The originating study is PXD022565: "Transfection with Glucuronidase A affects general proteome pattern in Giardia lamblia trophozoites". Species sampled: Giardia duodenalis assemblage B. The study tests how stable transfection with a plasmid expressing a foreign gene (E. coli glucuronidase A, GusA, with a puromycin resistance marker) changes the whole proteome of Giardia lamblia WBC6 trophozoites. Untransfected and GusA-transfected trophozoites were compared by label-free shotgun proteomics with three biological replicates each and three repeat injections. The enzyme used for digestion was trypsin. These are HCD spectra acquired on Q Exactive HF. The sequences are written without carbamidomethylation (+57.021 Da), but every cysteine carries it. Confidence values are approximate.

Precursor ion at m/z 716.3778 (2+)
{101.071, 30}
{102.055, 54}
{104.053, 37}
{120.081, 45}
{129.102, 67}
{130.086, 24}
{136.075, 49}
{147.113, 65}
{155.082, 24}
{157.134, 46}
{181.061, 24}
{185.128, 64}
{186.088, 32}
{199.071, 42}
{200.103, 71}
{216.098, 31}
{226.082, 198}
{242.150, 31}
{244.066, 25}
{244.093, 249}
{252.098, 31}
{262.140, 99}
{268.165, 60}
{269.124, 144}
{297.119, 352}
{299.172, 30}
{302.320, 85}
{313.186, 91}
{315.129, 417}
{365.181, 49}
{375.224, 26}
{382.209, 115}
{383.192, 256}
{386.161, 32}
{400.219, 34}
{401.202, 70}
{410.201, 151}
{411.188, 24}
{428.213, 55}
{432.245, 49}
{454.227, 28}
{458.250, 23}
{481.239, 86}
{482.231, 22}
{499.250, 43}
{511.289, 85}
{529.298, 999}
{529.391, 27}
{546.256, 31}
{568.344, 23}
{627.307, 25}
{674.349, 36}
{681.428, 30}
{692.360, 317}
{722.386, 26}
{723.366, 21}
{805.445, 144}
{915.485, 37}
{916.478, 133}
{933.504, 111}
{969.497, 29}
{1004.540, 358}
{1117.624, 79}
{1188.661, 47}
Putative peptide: ENALAQLYPGLDK
Assignment confidence: 99%
Other contenders: -
Modifications: none; Elemental formula: C64H102N16O21; Theoretical neutral mass: 1430.7405 Da; Precursor mass error: +0.4 ppm; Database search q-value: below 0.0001
Matched peaks:
| m/z | ion |
|---|---|
| 147.113 | y(1) |
| 262.140 | y(2) |
| 375.224 | y(3) |
| 432.245 | y(4) |
| 529.298 | y(5) |
| 692.360 | y(6) |
| 805.445 | y(7) |
| 933.504 | y(8) |
| 1004.540 | y(9) |
| 1117.624 | y(10) |
| 1188.661 | y(11) |
| 244.093 | b(2) |
| 315.129 | b(3) |
| 428.213 | b(4) |
| 499.250 | b(5) |
| 627.307 | b(6) |
| 129.102 | y(1)-H2O |
| 130.086 | y(1)-NH3 |
| 511.289 | y(5)-H2O |
| 674.349 | y(6)-H2O |
| 915.485 | y(8)-H2O |
| 916.478 | y(8)-NH3 |
| 458.250 | y(8)-H2O 2+ |
| 226.082 | b(2)-H2O |
| 297.119 | b(3)-H2O |
| 410.201 | b(4)-H2O |
| 411.188 | b(4)-NH3 |
| 481.239 | b(5)-H2O |
| 722.386 | b(7)-H2O |
| 723.366 | b(7)-NH3 |
| 102.055 | a(1) |
| 216.098 | a(2) |
| 400.219 | a(4) |
| 155.082 | internal PG |
| 157.134 | internal AL-CO |
| 185.128 | internal AL |
| 186.088 | internal NA |
| 200.103 | internal AQ |
| 242.150 | internal QL |
| 268.165 | internal PGL |
| 299.172 | internal NAL |
| 313.186 | internal LAQ |
| 383.192 | internal PGLD |
| 101.071 | imm Q |
| 136.075 | imm Y |